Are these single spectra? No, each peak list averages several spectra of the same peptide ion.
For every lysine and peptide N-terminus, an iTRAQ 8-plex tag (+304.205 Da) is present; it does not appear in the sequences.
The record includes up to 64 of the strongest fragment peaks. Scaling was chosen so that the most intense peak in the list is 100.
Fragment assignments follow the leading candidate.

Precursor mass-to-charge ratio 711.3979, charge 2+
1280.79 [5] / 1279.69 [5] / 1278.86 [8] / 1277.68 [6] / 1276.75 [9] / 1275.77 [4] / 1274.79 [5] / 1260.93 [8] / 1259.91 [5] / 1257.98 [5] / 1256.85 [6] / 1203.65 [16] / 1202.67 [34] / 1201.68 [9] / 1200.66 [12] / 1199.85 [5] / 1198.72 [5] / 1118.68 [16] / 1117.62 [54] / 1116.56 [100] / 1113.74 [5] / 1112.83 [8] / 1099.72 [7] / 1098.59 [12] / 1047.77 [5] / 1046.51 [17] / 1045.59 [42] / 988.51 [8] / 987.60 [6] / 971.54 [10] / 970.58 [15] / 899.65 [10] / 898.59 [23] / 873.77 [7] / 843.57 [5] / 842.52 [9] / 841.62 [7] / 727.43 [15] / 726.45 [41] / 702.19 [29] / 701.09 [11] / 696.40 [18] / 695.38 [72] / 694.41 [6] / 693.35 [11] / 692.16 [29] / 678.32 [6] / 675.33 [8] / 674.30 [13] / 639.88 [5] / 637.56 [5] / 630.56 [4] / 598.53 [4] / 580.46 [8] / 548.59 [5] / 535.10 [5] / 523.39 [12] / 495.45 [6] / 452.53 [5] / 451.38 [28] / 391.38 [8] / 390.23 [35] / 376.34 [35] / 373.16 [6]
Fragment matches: 451.38 y1 +K; 376.34 b1 +A; 523.39 b2 +F; 695.38 b4 +GN(deam); 971.54 b6 +FQ(deam); 678.32 b4-NH3; 495.45 a2; 842.52 y4 or b5; 452.53 y1 M+1; 696.40 b4 M+1
Proposed peptides:
1. AFGN(deam)FQ(deam)K - 0.99
Modified residues: deamidation on N4 and deamidation on Q6 | Elemental formula: C52[13C]14H100N14[15N]2O18 | Explained intensity: 21% | Bonds covered: 4 of 6 | Protein match: Transketolase-2, chloroplastic (TKL-2, F4IW47) | Taxon: Arabidopsis thaliana | Order not fixed by the main ion series: G3-N4, F5-Q6

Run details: The specimen is from Arabidopsis thaliana. Dissociation method: CID. MS2 resolution: low (0.5 m/z tolerance).